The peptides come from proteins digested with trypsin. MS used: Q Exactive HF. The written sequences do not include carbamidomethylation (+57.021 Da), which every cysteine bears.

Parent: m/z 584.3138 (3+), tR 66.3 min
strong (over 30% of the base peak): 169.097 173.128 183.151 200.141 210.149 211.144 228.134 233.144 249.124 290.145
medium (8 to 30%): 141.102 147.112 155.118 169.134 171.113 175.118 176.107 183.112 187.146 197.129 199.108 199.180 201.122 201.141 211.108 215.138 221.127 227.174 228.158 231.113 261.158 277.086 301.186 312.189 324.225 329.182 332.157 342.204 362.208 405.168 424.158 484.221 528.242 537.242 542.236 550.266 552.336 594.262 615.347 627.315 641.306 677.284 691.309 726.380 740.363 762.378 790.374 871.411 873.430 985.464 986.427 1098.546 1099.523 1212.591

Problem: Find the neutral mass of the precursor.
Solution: The expression (m/z − 1.00728) × 3 evaluates to 1749.920 Da.

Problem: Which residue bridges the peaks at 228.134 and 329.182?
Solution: Observed 101.048, residue mass 101.048, matched to threonine (T).

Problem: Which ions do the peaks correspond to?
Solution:
a2 200.141
y2 290.145
b2 228.134
y1 175.118
y3 405.168
y8 986.427
y9 1099.523
int. PLL 324.225
y5 641.306
y7 871.411
y4 542.236
b2-NH3 211.108
y10 1212.591
y6 740.363
int. ITP 312.189
a3 301.186
b3 329.182
y9++ 550.266
int. LLD 342.204
int. PLLLD 552.336

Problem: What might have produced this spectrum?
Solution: {"NITPLLLDMVVHN[Deamidated]DR": "99%"}

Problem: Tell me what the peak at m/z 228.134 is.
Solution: m/z 228.134 is labelled b2, which refers to the first 2 residues (NI), charge 1+.

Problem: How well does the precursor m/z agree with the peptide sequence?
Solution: Calculated m/z: 584.3101; error: +6.4 ppm.